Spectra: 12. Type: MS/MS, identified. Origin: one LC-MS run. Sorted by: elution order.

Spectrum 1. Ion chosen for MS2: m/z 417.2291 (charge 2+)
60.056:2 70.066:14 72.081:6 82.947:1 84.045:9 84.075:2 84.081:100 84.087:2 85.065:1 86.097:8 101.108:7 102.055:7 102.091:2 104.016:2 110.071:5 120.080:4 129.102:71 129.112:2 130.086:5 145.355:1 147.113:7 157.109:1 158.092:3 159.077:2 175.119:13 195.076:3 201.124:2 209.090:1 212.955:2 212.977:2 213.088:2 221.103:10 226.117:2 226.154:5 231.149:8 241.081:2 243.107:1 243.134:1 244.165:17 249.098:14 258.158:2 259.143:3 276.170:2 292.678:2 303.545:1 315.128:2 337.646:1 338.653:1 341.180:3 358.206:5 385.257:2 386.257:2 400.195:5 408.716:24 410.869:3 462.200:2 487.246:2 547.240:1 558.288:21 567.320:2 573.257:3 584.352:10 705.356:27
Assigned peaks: y1 147.113; y2 244.165; y3 358.206; y4 487.246; y5 558.288; y6 705.356; b2 276.170; y1-H2O 129.102; y1-NH3 130.086; y2-H2O 226.154; y3-NH3 341.180; b2-H2O 258.158; b2-NH3 259.143; a1 101.108; precursor-NH3++ 408.716; AEN internal 315.128; FAEN internal 462.200; Imm-P 70.066; Imm-E-H2O 84.045; Imm-K-NH3 84.081; Imm-E 102.055; Imm-F 120.080
Best hit: KFAENPK
Probability: 0.99
Not ruled out: none in contention
Formula: C38H60N10O11
Bonds covered: 6 of 6
Neutral mass: 832.444 Da

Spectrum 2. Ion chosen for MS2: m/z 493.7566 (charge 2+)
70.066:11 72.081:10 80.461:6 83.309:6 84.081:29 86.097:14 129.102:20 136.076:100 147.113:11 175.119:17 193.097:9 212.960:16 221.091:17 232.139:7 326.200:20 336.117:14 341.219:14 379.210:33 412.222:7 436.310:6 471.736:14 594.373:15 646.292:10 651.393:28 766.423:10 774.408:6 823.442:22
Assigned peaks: y1 147.113; y3 341.219; y5 594.373; y6 651.393; y6++ 326.200; y7 766.423; y8 823.442; y8++ 412.222; b2 221.091; b3 336.117; b6 646.292; y1-H2O 129.102; a2 193.097; Imm-P 70.066; Imm-K-NH3 84.081; Imm-Y 136.076
Best hit: YGDGPRPPK
Probability: 0.99
Not ruled out: none in contention
Formula: C44H67N13O13
Bonds covered: 6 of 8
Neutral mass: 985.499 Da

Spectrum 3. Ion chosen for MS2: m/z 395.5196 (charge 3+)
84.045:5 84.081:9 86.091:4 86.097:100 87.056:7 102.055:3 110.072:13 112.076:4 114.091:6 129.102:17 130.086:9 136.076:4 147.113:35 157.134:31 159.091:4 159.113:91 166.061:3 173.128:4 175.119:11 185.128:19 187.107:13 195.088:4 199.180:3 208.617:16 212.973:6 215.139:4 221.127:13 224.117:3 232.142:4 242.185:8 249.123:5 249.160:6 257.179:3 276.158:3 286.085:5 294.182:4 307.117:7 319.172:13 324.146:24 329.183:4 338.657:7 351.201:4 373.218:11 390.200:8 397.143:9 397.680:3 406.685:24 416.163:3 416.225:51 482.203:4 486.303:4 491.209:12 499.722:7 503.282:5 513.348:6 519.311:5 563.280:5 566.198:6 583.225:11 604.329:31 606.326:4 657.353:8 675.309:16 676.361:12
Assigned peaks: y1 175.119; y2 232.142; y3 319.172; y4 416.225; y4++ 208.617; y7 675.309; y8++ 406.685; y9++ 499.722; b2 187.107; y8-H2O++ 397.680; y9-NH3++ 491.209; a2 159.113; HGSD internal 397.143; Imm-H 110.072; Imm-W 159.091
Best hit: SVWHGSDPSGR
Probability: 0.99
Not ruled out: none in contention
Formula: C50H73N17O17
Bonds covered: 7 of 10
Neutral mass: 1183.537 Da

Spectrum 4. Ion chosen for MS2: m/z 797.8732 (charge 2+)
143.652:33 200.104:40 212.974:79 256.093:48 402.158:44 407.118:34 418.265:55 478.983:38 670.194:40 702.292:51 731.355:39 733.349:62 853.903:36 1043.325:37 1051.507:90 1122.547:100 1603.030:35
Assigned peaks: y4 418.265; y10 1051.507; y11 1122.547; b4 402.158; b8 702.292; y15-H2O++ 731.355; b3-H2O 256.093; AQ internal 200.104
Best hit: DSAQAATGEC[Propionamide]TATVAK
Probability: 0.90
Not ruled out: none in contention
Formula: C63H107N19O27S
Bonds covered: 5 of 15
Neutral mass: 1593.732 Da

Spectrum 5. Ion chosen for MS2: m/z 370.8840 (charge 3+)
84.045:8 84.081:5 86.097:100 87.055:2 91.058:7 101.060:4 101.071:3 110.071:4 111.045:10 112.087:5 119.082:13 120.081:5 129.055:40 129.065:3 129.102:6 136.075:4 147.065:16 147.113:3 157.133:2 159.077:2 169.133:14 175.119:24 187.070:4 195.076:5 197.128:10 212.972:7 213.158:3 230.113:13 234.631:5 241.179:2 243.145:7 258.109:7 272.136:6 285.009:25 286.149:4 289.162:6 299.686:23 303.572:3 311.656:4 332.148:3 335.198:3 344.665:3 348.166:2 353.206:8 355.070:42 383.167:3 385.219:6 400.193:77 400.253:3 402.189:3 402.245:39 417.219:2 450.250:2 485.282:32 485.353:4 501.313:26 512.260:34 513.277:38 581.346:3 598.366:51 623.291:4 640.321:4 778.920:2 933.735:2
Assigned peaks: y1 175.119; y2 289.162; y3 402.245; y4 501.313; y5 598.366; y5++ 299.686; b2 286.149; b3 400.193; b4 513.277; y2-NH3 272.136; y3-NH3 385.219; b3-NH3 383.167; a4 485.282; PV-CO internal 169.133; PV internal 197.128; VI internal 213.158; Imm-E-H2O 84.045; Imm-L/I 86.097; Imm-N 87.055; Imm-R-NH3 112.087
Best hit: RENIPVINR
Probability: 0.99
Not ruled out: none in contention
Formula: C47H83N17O14
Bonds covered: 7 of 8
Neutral mass: 1109.630 Da

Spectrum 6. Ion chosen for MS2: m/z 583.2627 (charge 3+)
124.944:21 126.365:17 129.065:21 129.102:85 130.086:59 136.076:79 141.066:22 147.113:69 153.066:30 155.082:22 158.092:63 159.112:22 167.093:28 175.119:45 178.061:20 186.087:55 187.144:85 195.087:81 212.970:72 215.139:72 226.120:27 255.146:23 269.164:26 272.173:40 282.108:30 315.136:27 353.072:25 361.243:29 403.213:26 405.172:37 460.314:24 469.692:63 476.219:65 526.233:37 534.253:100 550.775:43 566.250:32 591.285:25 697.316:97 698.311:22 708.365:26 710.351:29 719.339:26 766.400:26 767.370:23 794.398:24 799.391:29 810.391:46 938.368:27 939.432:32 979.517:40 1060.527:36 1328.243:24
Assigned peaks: y1 175.119; y2 272.173; y3 403.213; y4 534.253; y5 697.316; y6 810.391; y7 939.432; b2 195.087; b7++ 405.172; b8 938.368; b8++ 469.692; b9++ 526.233; y1-NH3 158.092; y2-NH3 255.146; a2 167.093; Imm-Y 136.076
Best hit: GHFDHSQELYMMPR
Probability: 0.99
Not ruled out: none in contention
Formula: C76H110N22O22S2
Bonds covered: 8 of 13
Neutral mass: 1746.766 Da

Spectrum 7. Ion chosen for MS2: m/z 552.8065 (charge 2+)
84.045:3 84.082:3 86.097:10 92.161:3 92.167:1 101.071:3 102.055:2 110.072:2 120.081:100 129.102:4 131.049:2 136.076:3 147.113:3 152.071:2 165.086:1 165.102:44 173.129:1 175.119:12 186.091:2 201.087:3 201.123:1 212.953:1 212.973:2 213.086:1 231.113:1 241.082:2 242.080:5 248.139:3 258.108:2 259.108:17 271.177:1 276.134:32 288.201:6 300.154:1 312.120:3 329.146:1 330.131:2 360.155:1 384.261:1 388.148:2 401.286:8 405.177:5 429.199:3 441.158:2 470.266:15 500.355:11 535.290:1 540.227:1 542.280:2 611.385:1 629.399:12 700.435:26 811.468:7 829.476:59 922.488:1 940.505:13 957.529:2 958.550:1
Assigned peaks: y1 175.119; y2 288.201; y3 401.286; y4 500.355; y5 629.399; y6 700.435; y7 829.476; y8 957.529; b2 276.134; b3 405.177; y2-NH3 271.177; y3-NH3 384.261; y5-H2O 611.385; y7-H2O 811.468; y8-NH3 940.505; y8-H2O++ 470.266; b2-NH3 259.108; b3-NH3 388.148; a2 248.139; EA internal 201.087; QE internal 258.108; AEV internal 300.154; EAE-H2O internal 312.120; QEA internal 329.146; EAE internal 330.131; EAEV internal 429.199; Imm-E-H2O 84.045; Imm-L/I 86.097; Imm-Q 101.071; Imm-E 102.055; Imm-F 120.081
Best hit: FQEAEVIIR
Probability: 0.99
Not ruled out: none in contention
Formula: C50H81N13O15
Bonds covered: 8 of 8
Neutral mass: 1103.598 Da

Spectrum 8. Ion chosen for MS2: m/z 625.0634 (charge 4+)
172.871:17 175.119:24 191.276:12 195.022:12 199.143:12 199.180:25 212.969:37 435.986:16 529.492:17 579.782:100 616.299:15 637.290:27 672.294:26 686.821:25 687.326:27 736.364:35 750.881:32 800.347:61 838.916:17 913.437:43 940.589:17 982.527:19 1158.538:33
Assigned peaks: y1 175.119; y9 1158.538; y9++ 579.782; y10++ 637.290; y11++ 686.821; y12++ 736.364; b6 672.294; b7 800.347; b8 913.437; VV internal 199.143; y11++ M+1 687.326
Best hit: AREDEAQLLVVDPETDEHFKR
Probability: 0.90
Not ruled out: none in contention
Formula: C107H169N31O38
Bonds covered: 8 of 20
Neutral mass: 2496.224 Da

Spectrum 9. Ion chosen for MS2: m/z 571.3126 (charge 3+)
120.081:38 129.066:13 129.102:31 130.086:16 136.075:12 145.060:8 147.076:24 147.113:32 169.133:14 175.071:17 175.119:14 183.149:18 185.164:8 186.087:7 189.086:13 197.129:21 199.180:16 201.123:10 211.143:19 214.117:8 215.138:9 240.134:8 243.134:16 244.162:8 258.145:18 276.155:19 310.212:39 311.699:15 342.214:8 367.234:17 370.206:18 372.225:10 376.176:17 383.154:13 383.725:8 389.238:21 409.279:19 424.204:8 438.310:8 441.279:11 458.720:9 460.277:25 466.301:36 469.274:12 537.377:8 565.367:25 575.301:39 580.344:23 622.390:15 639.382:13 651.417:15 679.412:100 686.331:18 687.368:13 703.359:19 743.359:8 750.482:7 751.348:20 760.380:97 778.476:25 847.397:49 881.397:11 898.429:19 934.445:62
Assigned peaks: y1 147.113; y2 276.155; y3 389.238; y4 460.277; y5 575.301; y6 703.359; y7 760.380; y9 934.445; b2 197.129; b3 310.212; b4 409.279; b5 466.301; b6 565.367; b7 622.390; b8 679.412; b9 778.476; y1-H2O 129.102; y1-NH3 130.086; y2-H2O 258.145; y6-NH3 686.331; y7-NH3 743.359; y9-H2O++ 458.720; a2 169.133; a6 537.377; a8 651.417; a9 750.482; SG internal 145.060; SS-CO internal 147.076; SS internal 175.071; PI-CO internal 183.149; GQ internal 186.087; PI internal 211.143; GVG internal 214.117; LE-CO internal 215.138; LE internal 243.134; PIVG internal 367.234
Best hit: VPIVGVGGVSSGQDALEK
Probability: 0.95
Not ruled out: none in contention
Formula: C74H126N20O26
Bonds covered: 15 of 17
Neutral mass: 1710.916 Da

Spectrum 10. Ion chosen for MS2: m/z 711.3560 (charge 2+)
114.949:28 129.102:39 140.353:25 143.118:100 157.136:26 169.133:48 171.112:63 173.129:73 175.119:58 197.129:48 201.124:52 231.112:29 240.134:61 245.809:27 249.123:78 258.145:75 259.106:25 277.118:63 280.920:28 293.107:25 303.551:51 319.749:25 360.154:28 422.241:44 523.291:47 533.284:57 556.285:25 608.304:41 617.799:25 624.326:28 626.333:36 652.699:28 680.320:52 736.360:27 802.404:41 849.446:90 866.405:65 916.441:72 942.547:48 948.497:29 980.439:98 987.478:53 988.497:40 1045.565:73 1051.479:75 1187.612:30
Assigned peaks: y1 175.119; y4 533.284; y5 680.320; y6 866.405; y7 980.439; y8 1051.479; b2 171.112; b3 258.145; y6-CH4SO 802.404; y7-CH4SO 916.441; y8-CH4SO 987.478; b3-H2O 240.134; a2 143.118
Best hit: GISLANWM[Oxidation]C[Propionamide]LAR
Probability: 0.99
Not ruled out: none in contention
Formula: C61H100N18O17S2
Bonds covered: 8 of 11
Neutral mass: 1420.697 Da

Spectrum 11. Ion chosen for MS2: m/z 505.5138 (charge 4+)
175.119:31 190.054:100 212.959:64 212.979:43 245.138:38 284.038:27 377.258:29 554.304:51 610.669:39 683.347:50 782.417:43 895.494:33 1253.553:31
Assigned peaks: y1 175.119; y4 554.304; y5 683.347; y6 782.417; y7 895.494; y15+++ 610.669; b1 190.054
Best hit: [Acetyl]-M[Oxidation]NVDHEVKLLVEEIHR
Probability: 0.90
Not ruled out: none in contention
Formula: C87H143N25O28S
Bonds covered: 6 of 15
Neutral mass: 2018.026 Da

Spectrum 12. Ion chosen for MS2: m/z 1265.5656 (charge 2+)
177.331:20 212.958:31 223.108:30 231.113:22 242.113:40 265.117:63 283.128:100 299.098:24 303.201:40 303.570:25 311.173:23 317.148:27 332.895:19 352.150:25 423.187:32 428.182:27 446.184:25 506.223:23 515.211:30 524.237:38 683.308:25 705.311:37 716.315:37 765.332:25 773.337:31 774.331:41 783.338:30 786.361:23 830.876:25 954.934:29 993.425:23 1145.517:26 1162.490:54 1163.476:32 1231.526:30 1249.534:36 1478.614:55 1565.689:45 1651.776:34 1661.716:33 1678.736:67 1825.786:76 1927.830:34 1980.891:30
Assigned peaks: y2 283.128; y3 446.184; y6 705.311; b6 716.315; b7 773.337; b12 1162.490; b13 1249.534; b15 1478.614; b16 1565.689; b16++ 783.338; b17 1678.736; b18 1825.786; y2-H2O 265.117; y3-H2O 428.182; y4-H2O 515.211; y19-H2O 1927.830; b13-H2O 1231.526; b16-H2O++ 774.331; b17-NH3 1661.716; b17-H2O++ 830.876; b19-H2O++ 954.934; b20-NH3 1980.891; SYT internal 352.150; TASY internal 423.187
Best hit: GQYVHMGSSGSASTQSLFTASYTY
Probability: 0.90
Not ruled out: none in contention
Formula: C110H160N28O39S
Bonds covered: 10 of 23
Neutral mass: 2529.117 Da

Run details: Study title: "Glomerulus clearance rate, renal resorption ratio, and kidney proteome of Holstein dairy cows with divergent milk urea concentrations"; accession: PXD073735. Derived from Bos taurus. Recorded for this sample: strain: German Holstein; material: kidney cortex and medulla; medium: total mixed ration, 15% crude protein. Proteolysis: trypsin. Tandem mass spectra were obtained on Q Exactive HF.